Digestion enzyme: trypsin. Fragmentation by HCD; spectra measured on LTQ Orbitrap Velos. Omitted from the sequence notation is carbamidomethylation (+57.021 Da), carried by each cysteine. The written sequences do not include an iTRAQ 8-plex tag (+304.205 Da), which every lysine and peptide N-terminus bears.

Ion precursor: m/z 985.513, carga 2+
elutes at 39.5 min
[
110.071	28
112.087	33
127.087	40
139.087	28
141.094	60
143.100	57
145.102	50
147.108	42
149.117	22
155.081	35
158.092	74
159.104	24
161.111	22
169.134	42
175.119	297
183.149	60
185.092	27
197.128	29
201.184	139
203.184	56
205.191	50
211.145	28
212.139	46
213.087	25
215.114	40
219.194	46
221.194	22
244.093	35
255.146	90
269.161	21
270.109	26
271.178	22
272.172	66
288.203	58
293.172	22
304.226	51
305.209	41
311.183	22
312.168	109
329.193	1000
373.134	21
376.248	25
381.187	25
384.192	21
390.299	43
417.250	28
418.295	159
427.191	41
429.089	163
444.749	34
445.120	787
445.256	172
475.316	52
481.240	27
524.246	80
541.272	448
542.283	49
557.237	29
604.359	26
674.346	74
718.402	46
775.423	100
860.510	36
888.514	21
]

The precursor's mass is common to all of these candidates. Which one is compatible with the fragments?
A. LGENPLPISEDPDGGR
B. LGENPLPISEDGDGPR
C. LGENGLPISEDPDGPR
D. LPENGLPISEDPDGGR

It's C: LGENGLPISEDPDGPR.

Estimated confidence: confident
Fragment ions:
ion	m/z
Imm-R-NH3	112.087
internal-GP-CO	127.087
internal-GP	155.081
y1-NH3+	158.092
y1+	175.119
internal-LP-CO	183.149
internal-DP-CO	185.092
internal-LP	211.145
internal-DP	213.087
internal-EN	244.093
y2-NH3+	255.146
internal-PDG	270.109
y2+	272.172
tag ion	305.209
y3-H2O+	311.183
y3-NH3+	312.168
y3+	329.193
a1+	390.299
b1+	418.295
y4-NH3+	427.191
b2+	475.316
y5-NH3+	524.246
y5+	541.272
y5+ isotope	542.283
b3+	604.359
b4+	718.402
b5+	775.423
a6+	860.510
b6+	888.514